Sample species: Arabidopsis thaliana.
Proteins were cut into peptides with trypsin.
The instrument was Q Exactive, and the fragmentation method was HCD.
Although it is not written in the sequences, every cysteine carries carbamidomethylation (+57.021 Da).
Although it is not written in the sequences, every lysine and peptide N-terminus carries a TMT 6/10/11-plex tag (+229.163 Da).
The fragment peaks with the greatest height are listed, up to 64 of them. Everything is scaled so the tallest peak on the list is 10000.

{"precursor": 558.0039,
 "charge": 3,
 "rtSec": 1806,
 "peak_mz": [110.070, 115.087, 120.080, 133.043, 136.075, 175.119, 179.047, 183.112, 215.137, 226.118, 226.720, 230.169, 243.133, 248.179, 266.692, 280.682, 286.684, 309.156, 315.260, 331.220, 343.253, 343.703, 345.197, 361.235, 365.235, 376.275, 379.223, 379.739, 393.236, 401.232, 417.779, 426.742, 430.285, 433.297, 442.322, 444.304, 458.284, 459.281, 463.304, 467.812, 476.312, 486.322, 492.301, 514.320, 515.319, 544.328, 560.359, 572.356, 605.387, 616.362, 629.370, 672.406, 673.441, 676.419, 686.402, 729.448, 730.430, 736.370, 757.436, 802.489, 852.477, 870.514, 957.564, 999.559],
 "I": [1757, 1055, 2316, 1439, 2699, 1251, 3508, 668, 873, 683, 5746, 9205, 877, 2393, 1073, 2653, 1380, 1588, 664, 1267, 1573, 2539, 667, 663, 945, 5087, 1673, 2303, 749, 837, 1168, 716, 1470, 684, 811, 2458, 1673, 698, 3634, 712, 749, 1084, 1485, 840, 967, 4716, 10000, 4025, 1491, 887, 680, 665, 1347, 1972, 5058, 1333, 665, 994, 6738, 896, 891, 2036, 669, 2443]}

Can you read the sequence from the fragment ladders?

Since the precursor at m/z 558.0039 has charge 3+, its neutral mass is 1670.990 Da.

y series, read from the C-terminus, beginning at water plus a proton (19.018):
y1 376.275: +357.257 = K(+229.16)
y2 463.304: +87.029 = S
y3 560.359: +97.055 = P
y4 673.441: +113.082 = L/I
y5 802.489: +129.048 = E
From the last y ion to the intact peptide (MH+): 869.51 = a stretch of undetermined residues

From a start of one proton (1.007), the b ions read from the N-terminal end:
b1 331.220: +330.213 = T with the terminal +229.16
b2 444.304: +113.084 = L/I
b3 572.356: +128.052 = Q
b4 686.402: +114.046 = N
b5 757.436: +71.034 = A
b6 870.514: +113.078 = L/I
b7 999.559: +129.045 = E

Spectrum assigned to TIQNALELPSK (calc. 1670.997 Da). The mass differences alone cannot distinguish L from I.

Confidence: very high
Fragment annotation:
376.275	y1+
463.304	y2+
560.359	y3+
280.682	y3++
673.441	y4+
802.489	y5+
458.284	y6++
331.220	b1+
444.304	b2+
572.356	b3+
686.402	b4+
757.436	b5+
870.514	b6+
999.559	b7+
393.236	y5-NH3++
729.448	a5+
230.169	tag ion